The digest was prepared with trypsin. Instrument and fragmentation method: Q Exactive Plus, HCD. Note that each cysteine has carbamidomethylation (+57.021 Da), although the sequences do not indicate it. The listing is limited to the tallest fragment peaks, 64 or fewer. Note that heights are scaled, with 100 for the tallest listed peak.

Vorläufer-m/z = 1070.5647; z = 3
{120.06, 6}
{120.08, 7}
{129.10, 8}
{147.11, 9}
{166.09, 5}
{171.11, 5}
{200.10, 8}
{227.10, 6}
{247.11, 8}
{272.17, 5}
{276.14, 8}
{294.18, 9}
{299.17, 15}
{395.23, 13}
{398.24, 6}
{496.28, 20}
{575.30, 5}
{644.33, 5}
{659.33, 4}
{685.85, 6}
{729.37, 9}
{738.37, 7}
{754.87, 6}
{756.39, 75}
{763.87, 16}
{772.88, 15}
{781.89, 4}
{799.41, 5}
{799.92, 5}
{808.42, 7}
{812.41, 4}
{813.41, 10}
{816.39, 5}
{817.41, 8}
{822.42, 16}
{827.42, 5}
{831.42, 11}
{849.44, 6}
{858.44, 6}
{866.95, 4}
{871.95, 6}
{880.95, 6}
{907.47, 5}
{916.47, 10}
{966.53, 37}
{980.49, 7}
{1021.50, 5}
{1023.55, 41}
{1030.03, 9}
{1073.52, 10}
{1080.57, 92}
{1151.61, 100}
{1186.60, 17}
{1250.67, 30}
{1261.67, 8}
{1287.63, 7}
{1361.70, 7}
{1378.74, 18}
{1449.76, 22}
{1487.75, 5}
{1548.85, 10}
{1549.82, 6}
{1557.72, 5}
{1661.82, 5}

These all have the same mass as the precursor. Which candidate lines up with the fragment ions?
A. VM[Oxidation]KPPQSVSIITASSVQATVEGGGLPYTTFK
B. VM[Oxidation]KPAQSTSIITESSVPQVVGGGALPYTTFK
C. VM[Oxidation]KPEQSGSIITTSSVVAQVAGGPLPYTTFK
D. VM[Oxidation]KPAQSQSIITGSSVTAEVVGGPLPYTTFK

Selected: C, VM[Oxidation]KPEQSGSIITTSSVVAQVAGGPLPYTTFK.

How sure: 0.99
Assigned peaks:
147.11  y1
294.18  y2
395.23  y3
496.28  y4
659.33  y5
756.39  y6
966.53  y8
1023.55  y9
1080.57  y10
1151.61  y11
1250.67  y12
1378.74  y13
1449.76  y14
1548.85  y15
247.11  b2
729.37  b6
816.39  b7
1073.52  b10
1186.60  b11
644.33  b12^2
738.37  b14^2
781.89  b15^2
1661.82  b16
831.42  b16^2
880.95  b17^2
916.47  b18^2
980.49  b19^2
1030.03  b20^2
129.10  y1-H2O
1361.70  y13-NH3
685.85  b13-H2O^2
772.88  b15-H2O^2
822.42  b16-H2O^2
871.95  b17-H2O^2
907.47  b18-H2O^2
171.11  internal VA
200.10  internal AQ
227.10  internal PE
276.14  internal M[Oxidation]K
299.17  internal VAQ
398.24  internal VVAQ
120.08  imm. F